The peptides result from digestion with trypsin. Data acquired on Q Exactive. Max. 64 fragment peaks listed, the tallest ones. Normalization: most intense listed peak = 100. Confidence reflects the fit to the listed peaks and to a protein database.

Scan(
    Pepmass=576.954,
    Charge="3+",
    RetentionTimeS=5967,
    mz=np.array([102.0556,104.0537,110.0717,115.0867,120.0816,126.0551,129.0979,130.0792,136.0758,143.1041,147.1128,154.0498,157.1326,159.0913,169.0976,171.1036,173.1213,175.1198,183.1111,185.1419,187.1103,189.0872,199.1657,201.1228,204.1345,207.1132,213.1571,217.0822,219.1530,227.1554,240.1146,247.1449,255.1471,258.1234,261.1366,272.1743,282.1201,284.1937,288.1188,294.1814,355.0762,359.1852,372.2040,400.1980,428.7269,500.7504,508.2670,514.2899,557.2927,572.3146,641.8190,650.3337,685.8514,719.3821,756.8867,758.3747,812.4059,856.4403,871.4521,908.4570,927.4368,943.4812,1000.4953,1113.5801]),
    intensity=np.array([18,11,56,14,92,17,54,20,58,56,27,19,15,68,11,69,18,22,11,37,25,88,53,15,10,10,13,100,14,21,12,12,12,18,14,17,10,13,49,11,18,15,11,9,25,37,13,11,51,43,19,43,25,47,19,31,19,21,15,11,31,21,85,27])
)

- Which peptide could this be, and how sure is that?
  SEAAAWLGSHFGGVSPR
Est. probability: 99%
Lower-ranked matches: nothing close

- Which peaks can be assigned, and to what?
    175.1198 y1
  272.1743 y2
  572.3146 y6
  719.3821 y7
  856.4403 y8
  428.7269 y8^2
  943.4812 y9
  1000.4953 y10
  500.7504 y10^2
  1113.5801 y11
  557.2927 y11^2
  650.3337 y12^2
  685.8514 y13^2
  756.8867 y15^2
  217.0822 b2
  288.1188 b3
  255.1471 y2-NH3
  641.8190 y12-NH3^2
  812.4059 y16-H2O^2
  189.0872 a2
  258.1234 AW internal
  282.1201 GSH internal
  400.1980 AAAW internal
  102.0556 E immonium
  110.0717 H immonium
  120.0816 F immonium
  159.0913 W immonium